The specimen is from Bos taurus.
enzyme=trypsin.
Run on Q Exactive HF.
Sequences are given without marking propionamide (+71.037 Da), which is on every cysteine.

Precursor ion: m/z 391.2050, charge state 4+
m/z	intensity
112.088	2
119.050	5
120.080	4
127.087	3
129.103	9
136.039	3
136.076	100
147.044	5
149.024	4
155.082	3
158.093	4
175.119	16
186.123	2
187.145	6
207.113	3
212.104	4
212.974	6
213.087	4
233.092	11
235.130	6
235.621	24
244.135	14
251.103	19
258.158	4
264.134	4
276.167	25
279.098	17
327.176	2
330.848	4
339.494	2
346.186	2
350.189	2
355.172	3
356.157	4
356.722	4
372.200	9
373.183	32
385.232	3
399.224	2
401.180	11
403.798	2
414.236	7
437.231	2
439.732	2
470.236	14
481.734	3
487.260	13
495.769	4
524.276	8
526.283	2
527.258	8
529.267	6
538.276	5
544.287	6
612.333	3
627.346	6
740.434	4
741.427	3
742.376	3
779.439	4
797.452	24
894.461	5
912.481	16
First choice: YDGKKPDTLGPNTR - fairly high
Monoisotopic mass: 1560.7896 Da
Precursor mass error: +0.8 ppm
Backbone bonds with an ion: 5 of 13
Observed mass: 1560.791 Da
Stretches of unproven order: Y1-D2, G3-L9, P11-N12
What each peak is: imm(R-NH3) (112.088), internal-GP-CO (127.087), imm(Y) (136.076), internal-GP (155.082), y1-NH3 (158.093), y1 (175.119), internal-GK (186.123), internal-PN (212.104), internal-PD (213.087), y4-H2O²⁺ (235.130), y4-NH3²⁺ (235.621), y4²⁺ (244.135), a2 (251.103), y2-H2O (258.158), y5-NH3²⁺ (264.134), y2 (276.167), b2 (279.098), y3-H2O (372.200), y3-NH3 (373.183), y4-NH3 (470.236), y4 (487.260), y5-NH3 (527.258), b10-H2O²⁺ (529.267), b10²⁺ (538.276), y5 (544.287)